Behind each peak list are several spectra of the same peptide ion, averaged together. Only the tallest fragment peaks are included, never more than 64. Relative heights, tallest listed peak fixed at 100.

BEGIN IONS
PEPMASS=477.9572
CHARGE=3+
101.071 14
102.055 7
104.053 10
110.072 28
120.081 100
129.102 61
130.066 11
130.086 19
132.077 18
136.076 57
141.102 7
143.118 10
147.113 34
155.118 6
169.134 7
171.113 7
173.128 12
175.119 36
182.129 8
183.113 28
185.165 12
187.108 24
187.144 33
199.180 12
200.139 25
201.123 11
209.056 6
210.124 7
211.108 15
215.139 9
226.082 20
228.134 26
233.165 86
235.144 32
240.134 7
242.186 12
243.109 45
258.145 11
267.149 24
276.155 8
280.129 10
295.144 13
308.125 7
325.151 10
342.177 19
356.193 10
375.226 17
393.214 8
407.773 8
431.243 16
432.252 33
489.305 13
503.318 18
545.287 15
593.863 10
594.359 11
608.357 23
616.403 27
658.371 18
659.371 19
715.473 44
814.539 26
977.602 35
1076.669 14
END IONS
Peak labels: 147.113 y1 +K, 276.155 y2 +E, 375.226 y3 +V, 503.318 y4 +K, 616.403 y5 +L, 715.473 y6 +V, 814.539 y7 +V, 407.773 y7++, 977.602 y8 +Y, 489.305 y8++, 1076.669 y9 +V, 228.134 b2 +IN, 356.193 b3 +Q, 129.102 y1-H2O, 130.086 y1-NH3, 258.145 y2-H2O, 593.863 y10-H2O++, 594.359 y10-NH3++, 210.124 b2-H2O, 211.108 b2-NH3, 200.139 a2, 342.177 internal NQV, 101.071 imm. Q, 102.055 imm. E, 136.076 imm. Y
Call: INQVYVVLKVEK (prob. 99%)
Modified residues: none
Molecular formula: C67H114N16O18
Species: Escherichia coli

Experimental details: In terms of species, the sample is from Escherichia coli. Peptide fragmentation: HCD.